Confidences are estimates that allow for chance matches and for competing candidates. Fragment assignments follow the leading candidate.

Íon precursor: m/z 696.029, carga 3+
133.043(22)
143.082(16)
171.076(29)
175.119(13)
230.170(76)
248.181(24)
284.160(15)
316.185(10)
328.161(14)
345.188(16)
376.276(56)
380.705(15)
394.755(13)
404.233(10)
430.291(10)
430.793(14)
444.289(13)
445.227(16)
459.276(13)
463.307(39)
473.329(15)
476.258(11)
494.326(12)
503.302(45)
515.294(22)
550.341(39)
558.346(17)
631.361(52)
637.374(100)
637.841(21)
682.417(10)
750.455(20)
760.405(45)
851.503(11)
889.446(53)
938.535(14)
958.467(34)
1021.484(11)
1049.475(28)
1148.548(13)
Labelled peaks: 376.276: y1 | 463.307: y2 | 550.341: y3 | 637.374: y4 | 750.455: y5 | 851.503: y6 | 938.535: y7 | 404.233: b2 | 503.302: b3 | 631.361: b4 | 760.405: b5 | 889.446: b6 | 1049.475: b7 | 1148.548: b8 | 1021.484: a7 | 133.043: imm. C(cam) | 230.170: cleaved tag
Top candidate: [TMT6plex]-SSVQEEC[Carbamidomethyl]VSTISSSK[TMT6plex]
Confidence: 0.99
Chemical formula: C80[13C]8H150N20[15N]2O33S | Share of listed intensity explained: 63% | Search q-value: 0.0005 | From protein: tRNA methyltransferase 10 homolog C (TRMT10C, Q7L0Y3) | Taxon: Homo sapiens | Precursor neutral mass: 2085.065 Da | Order taken from the database: S1-S2

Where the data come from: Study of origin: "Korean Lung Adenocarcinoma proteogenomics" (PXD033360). The sample originates from Homo sapiens. The sample: material: lung tissue; clinical group: never-smoker lung adenocarcinoma without EGFR or ALK alteration; extract: tryptic peptides, high-pH reversed-phase fraction, global proteome; fraction: 2. The enzyme used for digestion was trypsin. Instrument: Q Exactive; fragmentation: HCD.